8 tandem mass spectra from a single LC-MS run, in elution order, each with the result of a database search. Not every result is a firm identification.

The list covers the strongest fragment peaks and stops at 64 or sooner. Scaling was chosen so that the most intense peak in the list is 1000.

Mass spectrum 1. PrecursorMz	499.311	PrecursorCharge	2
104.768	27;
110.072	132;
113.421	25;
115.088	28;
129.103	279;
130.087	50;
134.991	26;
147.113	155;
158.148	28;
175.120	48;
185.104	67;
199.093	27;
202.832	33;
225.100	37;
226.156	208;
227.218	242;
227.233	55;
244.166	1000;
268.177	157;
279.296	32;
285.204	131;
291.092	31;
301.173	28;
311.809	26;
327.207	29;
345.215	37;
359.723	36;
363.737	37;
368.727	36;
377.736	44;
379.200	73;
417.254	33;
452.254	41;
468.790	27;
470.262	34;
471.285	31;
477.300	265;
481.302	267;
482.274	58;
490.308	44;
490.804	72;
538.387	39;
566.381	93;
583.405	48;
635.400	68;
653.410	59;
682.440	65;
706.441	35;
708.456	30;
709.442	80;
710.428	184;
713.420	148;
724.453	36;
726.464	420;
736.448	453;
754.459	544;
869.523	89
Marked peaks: 129.103 [y1-H2O+]; 130.087 [y1-NH3+]; 147.113 [y1+]; 226.156 [y2-H2O+]; 244.166 [y2+]; 268.177 [b2-NH3+]; 285.204 [b2+]; 327.207 [b6++]; 345.215 [y3+]; 368.727 [b7-H2O++]; 377.736 [b7++]; 417.254 [b8-H2O++]; 470.262 [internal-PALST]; 490.308 [precursor-H2O++]; 490.804 [precursor-NH3++]; 538.387 [a5+]; 566.381 [b5+]; 635.400 [b6-H2O+]; 653.410 [b6+]; 713.420 [y7+]; 726.464 [a7+]; 736.448 [b7-H2O+]; 754.459 [b7+]; 869.523 [y8+]
Leading candidate: KRPALSTPK
Est. probability: 0.99
Molecular formula: C44H80N14O12
Monoisotopic mass: 996.6080 Da
Protein's organism: Danio rerio
Residues whose order the peaks leave open: P3-L5

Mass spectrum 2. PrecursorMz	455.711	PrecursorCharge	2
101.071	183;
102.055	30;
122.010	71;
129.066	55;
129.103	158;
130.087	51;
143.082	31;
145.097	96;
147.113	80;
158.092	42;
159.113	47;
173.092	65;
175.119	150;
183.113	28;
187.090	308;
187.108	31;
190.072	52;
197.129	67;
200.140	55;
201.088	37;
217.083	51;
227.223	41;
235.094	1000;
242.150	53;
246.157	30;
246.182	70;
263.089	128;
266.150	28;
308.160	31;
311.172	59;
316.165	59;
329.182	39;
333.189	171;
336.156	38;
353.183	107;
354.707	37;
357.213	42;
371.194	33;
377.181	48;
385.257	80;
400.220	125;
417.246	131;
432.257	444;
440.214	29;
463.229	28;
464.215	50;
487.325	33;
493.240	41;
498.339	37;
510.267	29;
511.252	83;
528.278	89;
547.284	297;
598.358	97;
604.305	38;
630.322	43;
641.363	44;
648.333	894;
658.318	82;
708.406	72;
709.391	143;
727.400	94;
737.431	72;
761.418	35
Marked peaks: 122.010 [a1+]; 158.092 [y1-NH3+]; 159.113 [internal-VS-CO]; 175.119 [y1+]; 187.108 [internal-VS]; 217.083 [internal-TD]; 235.094 [a2+]; 246.157 [y2+]; 263.089 [b2+]; 316.165 [y3-NH3+]; 333.189 [y3+]; 432.257 [y4+]; 547.284 [y5+]; 630.322 [y6-H2O+]; 648.333 [y6+]; 761.418 [y7+]
Leading candidate: C[+45.9877]LTDVSAR
Est. probability: 0.90
Protein's organism: Danio rerio

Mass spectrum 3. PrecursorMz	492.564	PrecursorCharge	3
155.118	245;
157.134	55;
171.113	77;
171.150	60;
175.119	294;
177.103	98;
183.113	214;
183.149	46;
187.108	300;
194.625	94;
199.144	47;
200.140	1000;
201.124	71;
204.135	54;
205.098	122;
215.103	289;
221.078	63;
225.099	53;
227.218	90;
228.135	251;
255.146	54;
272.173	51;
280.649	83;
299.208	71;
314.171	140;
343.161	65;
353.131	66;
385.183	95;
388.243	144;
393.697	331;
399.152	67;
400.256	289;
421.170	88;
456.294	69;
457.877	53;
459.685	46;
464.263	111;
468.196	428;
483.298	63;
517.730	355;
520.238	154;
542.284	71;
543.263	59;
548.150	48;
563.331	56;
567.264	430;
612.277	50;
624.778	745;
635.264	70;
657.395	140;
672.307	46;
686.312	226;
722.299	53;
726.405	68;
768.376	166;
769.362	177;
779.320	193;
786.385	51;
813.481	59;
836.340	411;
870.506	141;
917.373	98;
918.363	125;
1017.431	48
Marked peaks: 171.150 [internal-VV-CO]; 175.119 [y1+]; 187.108 [internal-DV-CO]; 194.625 [y3++]; 199.144 [internal-VV]; 200.140 [a2+]; 215.103 [internal-DV]; 228.135 [b2+]; 280.649 [y5++]; 314.171 [internal-DVV]; 343.161 [b3+]; 385.183 [y7-NH3++]; 388.243 [y3+]; 393.697 [y7++]; 399.152 [internal-PEGD]; 459.685 [y8-NH3++]; 468.196 [y8++]; 517.730 [y9++]; 542.284 [y5-H2O+]; 543.263 [y5-NH3+]; 567.264 [y10++]; 612.277 [internal-PEGDGR]; 624.778 [y11++]; 672.307 [y6-NH3+]; 768.376 [y7-H2O+]; 769.362 [y7-NH3+]; 786.385 [y7+]; 917.373 [y8-H2O+]; 918.363 [y8-NH3+]; 1017.431 [y9-NH3+]
Leading candidate: NIDVVC[+45.9877]PEGDGRR
Est. probability: 0.90
Protein's organism: Achromobacter lyticus

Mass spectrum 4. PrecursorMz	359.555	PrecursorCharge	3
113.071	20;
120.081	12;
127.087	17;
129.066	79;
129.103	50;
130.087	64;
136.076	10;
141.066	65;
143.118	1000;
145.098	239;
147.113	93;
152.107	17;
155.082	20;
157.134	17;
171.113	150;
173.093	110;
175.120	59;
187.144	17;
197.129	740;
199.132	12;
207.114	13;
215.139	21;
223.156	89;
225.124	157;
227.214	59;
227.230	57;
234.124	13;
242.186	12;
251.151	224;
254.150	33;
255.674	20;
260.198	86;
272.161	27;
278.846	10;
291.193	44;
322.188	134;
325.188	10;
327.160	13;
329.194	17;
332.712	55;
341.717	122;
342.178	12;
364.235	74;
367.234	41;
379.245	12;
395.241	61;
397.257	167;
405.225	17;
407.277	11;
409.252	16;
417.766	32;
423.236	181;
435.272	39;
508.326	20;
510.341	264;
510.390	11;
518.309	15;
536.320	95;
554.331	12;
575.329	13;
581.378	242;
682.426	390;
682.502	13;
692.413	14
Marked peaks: -
Leading candidate: no confident match

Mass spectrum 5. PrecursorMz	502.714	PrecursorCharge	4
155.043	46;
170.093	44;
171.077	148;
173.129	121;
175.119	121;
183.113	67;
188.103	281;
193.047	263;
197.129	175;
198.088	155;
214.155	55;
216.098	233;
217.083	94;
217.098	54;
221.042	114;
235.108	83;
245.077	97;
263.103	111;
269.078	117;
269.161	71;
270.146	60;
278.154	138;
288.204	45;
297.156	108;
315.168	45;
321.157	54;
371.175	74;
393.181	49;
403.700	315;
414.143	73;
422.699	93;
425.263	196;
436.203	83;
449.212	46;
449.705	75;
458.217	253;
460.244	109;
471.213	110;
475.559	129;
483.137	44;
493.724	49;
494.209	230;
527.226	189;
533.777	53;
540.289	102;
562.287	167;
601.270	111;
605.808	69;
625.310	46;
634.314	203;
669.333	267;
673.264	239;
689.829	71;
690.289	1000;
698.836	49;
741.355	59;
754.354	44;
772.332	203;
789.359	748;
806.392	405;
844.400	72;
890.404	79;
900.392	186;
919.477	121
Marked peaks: 175.119 [y1+]; 193.047 [a2+]; 221.042 [b2+]; 288.204 [y2+]; 403.700 [y6++]; 425.263 [y3+]; 460.244 [y7++]; 483.137 [b4+]; 533.777 [y8++]; 540.289 [y4+]; 562.287 [y9++]; 605.808 [y10++]; 625.310 [y11-H2O++]; 634.314 [y11++]; 669.333 [y5+]; 689.829 [y12-H2O++]; 698.836 [y12++]; 754.354 [y13-H2O++]; 789.359 [y6-NH3+]; 806.392 [y6+]; 919.477 [y7+]
Leading candidate: AC[+45.9877]FDEEGSGFIHEDHLR
Est. probability: 0.90
Protein's organism: Danio rerio

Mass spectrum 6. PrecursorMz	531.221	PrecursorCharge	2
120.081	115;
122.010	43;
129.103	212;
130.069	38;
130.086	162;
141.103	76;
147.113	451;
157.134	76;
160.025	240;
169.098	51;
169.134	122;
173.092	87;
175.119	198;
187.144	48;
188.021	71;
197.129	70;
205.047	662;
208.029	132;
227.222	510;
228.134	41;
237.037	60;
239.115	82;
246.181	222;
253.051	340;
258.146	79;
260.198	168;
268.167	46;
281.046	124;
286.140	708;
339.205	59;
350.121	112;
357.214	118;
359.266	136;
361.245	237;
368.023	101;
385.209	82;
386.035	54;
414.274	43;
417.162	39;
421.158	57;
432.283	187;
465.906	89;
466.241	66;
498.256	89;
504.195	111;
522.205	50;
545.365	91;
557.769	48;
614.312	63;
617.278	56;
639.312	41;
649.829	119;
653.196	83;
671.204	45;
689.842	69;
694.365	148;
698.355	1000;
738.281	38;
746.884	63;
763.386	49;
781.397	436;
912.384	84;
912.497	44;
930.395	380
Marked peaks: 129.103 [y1-H2O+]; 130.086 [y1-NH3+]; 147.113 [y1+]; 253.051 [a2+]; 260.198 [y2+]; 281.046 [b2+]; 350.121 [internal-SC[+45.9877]L]; 361.245 [y3+]; 368.023 [internal-C[+45.9877]SC[+45.9877]-H2O]; 386.035 [internal-C[+45.9877]SC[+45.9877]]; 414.274 [y4-H2O+]; 421.158 [internal-SC[+45.9877]LA]; 432.283 [y4+]; 545.365 [y5+]; 694.365 [y6+]; 763.386 [y7-H2O+]; 781.397 [y7+]; 912.384 [y8-H2O+]; 930.395 [y8+]
Leading candidate: MC[+45.9877]SC[+45.9877]LATLK
Est. probability: 0.90
Protein's organism: Danio rerio

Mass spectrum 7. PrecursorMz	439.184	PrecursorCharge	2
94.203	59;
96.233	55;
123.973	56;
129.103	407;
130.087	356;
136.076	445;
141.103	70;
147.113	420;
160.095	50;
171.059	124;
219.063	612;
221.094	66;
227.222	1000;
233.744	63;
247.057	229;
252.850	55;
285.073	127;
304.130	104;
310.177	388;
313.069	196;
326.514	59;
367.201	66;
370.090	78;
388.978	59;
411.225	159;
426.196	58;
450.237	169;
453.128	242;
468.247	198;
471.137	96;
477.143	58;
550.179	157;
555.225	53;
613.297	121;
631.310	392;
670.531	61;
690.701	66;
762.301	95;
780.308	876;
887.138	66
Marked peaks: 129.103 [y1-H2O+]; 130.087 [y1-NH3+]; 136.076 [imm(Y)]; 147.113 [y1+]; 219.063 [a2+]; 221.094 [internal-YG]; 247.057 [b2+]; 285.073 [internal-C[+45.9877]Y-CO]; 310.177 [y2+]; 313.069 [internal-C[+45.9877]Y]; 370.090 [internal-C[+45.9877]YG]; 411.225 [y3+]; 450.237 [y4-H2O+]; 468.247 [y4+]; 471.137 [internal-C[+45.9877]YGT]; 550.179 [b5-H2O+]; 613.297 [y5-H2O+]; 631.310 [y5+]; 762.301 [y6-H2O+]; 780.308 [y6+]
Leading candidate: PC[+45.9877]YGTYK
Est. probability: 0.90

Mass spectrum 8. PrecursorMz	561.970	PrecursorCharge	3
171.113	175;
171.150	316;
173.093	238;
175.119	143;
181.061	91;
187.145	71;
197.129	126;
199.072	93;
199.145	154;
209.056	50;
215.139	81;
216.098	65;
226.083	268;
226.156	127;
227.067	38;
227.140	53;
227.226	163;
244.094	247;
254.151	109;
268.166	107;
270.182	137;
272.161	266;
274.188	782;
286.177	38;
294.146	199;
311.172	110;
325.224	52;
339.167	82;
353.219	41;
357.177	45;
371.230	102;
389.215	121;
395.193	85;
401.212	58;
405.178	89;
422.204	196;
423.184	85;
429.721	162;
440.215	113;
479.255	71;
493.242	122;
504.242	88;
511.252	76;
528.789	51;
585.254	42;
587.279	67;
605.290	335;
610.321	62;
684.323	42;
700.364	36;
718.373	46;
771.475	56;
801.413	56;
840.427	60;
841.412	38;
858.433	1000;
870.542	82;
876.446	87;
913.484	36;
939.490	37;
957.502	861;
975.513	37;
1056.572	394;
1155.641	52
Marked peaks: -
Leading candidate: unknown

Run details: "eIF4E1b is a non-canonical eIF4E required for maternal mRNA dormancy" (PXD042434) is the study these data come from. The sample analysed here came from Danio rerio. Protein cleavage by trypsin. The fragments were produced by HCD.